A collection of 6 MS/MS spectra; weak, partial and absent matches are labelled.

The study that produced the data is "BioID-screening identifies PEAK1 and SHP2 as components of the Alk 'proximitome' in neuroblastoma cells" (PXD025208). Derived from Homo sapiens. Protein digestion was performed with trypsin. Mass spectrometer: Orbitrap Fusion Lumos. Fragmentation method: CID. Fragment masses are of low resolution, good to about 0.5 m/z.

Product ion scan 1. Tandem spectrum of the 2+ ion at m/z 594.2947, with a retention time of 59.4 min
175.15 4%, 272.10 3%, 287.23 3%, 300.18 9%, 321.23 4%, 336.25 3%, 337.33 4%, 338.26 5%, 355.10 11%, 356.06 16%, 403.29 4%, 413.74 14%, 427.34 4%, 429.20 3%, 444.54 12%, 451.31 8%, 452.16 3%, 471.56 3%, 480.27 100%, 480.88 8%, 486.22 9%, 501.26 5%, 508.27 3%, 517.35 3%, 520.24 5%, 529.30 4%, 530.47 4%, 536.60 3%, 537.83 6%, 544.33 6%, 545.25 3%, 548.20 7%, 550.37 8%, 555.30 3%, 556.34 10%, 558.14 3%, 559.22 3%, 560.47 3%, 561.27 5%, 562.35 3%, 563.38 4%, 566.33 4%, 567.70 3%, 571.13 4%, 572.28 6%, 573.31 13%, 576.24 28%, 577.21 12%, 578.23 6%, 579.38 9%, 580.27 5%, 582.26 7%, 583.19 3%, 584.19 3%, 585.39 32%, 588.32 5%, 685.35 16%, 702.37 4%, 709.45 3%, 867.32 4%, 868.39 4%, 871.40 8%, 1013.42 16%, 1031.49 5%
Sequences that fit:
#1 (+42.01)-ADAWEEIRR: 90%
Matched intensity: 47%; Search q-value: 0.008; Species: Homo sapiens; Residues the ladder does not order: A1-D2, E6-R8
Annotation: 175.15 y1, 272.10 a3, 300.18 b3, 427.34 y3-17, 444.54 y3 or y6(2+), 480.27 y7(2+), 486.22 b4, 555.30 y4-18, 556.34 y4-17, 573.31 y4, 585.39 prec-18(2+), 685.35 y5-17, 702.37 y5, 871.40 y6-17, 1013.42 b8

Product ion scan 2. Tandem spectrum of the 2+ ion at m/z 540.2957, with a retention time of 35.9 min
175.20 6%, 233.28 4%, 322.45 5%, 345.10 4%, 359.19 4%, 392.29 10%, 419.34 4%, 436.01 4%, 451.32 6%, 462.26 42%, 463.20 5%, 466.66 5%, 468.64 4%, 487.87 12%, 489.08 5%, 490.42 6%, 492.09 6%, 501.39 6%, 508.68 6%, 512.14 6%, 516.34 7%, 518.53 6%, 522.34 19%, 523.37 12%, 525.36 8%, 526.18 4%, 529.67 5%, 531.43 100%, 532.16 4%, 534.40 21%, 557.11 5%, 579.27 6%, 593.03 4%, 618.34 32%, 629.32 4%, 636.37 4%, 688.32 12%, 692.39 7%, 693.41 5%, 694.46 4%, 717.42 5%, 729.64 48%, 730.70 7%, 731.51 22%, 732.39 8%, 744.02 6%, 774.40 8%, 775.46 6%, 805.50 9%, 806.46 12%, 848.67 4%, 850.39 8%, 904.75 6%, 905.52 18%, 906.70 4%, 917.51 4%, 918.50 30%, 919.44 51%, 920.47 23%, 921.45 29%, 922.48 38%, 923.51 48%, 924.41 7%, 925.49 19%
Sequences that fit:
#1 (+304.21)-SPEVGMR: 50%
Annotation: 175.20 y1, 392.29 b1, 462.26 y4, 463.20 y4 isotope, 531.43 prec-18(2+), 618.34 b3, 688.32 y6, 717.42 b4, 774.40 b5, 905.52 b6, 906.70 b6 isotope

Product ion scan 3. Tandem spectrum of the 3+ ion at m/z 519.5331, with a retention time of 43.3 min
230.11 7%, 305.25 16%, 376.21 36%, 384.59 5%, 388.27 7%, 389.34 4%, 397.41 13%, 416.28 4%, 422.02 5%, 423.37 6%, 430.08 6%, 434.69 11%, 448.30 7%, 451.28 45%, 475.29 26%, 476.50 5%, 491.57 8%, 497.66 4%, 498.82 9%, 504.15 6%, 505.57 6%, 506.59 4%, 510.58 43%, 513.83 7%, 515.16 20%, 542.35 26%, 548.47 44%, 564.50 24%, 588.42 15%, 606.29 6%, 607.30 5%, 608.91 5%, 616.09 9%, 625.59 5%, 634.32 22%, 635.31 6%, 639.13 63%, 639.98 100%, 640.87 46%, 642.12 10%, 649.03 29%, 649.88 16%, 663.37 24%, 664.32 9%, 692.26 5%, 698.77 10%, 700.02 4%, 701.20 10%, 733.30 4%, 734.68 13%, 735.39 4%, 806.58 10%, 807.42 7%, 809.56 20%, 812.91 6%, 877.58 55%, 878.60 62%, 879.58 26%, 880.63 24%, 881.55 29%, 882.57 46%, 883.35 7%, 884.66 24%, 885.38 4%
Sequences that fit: not identified

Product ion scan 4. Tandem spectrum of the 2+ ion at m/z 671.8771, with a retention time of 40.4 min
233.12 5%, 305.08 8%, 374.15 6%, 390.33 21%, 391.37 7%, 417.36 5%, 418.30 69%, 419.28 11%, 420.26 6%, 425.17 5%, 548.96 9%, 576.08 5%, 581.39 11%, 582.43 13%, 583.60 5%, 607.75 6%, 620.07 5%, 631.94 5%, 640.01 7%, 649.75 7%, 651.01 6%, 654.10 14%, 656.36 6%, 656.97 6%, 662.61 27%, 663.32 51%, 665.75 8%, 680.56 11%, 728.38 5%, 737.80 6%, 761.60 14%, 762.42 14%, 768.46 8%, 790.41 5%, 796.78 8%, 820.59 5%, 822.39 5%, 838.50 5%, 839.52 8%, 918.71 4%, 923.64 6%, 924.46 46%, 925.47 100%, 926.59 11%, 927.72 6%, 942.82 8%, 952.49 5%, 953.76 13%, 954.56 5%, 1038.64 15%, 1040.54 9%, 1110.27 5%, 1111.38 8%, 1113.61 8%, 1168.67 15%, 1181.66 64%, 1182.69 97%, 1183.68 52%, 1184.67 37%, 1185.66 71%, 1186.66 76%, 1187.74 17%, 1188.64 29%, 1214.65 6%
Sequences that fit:
#1 (+304.21)-LYSQQLMR: 65%
#2 (+304.21)-IYVSANSGAR picked at isotope +1: 10%
The fragments do not clearly separate these candidates.
Annotation for the leading candidate: 390.33 a1, 418.30 b1, 419.28 y3, 581.39 b2, 663.32 prec-18(2+), 762.42 y6, 768.46 a4, 924.46 b5, 925.47 y7, 926.59 y7 isotope, 1168.67 b7

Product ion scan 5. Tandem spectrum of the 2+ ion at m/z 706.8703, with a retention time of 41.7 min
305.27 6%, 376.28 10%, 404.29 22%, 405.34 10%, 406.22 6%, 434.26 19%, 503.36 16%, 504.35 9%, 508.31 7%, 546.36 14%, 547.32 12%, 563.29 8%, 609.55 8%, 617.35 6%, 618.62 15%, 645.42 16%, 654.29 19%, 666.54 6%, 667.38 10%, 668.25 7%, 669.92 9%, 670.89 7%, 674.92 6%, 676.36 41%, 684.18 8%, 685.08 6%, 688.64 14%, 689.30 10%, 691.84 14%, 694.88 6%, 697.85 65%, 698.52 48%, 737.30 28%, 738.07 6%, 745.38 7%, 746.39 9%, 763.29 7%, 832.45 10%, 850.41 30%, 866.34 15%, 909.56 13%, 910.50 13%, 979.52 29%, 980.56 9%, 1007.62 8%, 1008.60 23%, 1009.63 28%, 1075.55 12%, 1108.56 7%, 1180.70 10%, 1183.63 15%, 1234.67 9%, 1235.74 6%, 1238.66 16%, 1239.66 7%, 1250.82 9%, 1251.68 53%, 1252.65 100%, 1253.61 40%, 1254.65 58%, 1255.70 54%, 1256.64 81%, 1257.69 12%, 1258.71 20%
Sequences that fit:
#1 (+304.21)-EIESSPQYR: 95%
Matched intensity: 26%; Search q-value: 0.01; Species: Homo sapiens; Residues the ladder does not order: P6-Q7
Annotation: 434.26 b1, 547.32 b2, 563.29 y4, 676.36 b3, 697.85 prec-18(2+), 737.30 y6, 745.38 b4-18, 763.29 b4, 832.45 b5-18, 850.41 b5, 866.34 y7, 979.52 y8, 980.56 y8 isotope, 1075.55 b7, 1238.66 b8, 1239.66 b8 isotope

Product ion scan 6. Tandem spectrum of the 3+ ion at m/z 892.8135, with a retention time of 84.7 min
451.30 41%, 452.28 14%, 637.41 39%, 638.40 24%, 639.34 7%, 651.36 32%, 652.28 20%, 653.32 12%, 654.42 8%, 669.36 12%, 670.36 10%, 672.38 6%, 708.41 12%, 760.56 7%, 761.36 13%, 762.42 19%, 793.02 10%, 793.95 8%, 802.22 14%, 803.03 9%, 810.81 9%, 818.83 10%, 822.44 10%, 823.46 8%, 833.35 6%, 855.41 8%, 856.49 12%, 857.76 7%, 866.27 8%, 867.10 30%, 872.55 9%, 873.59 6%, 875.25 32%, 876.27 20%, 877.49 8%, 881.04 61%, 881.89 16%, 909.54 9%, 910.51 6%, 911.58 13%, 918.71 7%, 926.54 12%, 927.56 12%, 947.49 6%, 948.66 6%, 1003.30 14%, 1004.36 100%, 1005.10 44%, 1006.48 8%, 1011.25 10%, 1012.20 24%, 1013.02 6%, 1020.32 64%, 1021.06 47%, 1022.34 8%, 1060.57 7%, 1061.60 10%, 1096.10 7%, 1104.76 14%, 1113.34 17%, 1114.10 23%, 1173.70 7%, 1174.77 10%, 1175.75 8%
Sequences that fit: not identified